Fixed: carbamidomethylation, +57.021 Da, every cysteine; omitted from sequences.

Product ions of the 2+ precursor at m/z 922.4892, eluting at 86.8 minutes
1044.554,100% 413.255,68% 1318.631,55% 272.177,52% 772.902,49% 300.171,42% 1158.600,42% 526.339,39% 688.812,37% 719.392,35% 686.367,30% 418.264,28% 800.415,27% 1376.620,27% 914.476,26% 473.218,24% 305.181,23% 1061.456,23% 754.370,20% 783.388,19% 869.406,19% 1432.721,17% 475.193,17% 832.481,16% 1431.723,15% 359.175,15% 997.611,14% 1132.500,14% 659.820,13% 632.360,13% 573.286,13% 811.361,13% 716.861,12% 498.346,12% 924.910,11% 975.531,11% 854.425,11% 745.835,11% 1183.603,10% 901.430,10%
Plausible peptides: unidentified
Measured neutral mass: 1842.964 Da

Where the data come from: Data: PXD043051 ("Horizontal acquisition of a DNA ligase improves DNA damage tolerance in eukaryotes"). The material is from Adineta vaga. Sample conditions: material: whole animal soluble protein extract. Cleavage enzyme: trypsin. The measurements were made on timsTOF Pro.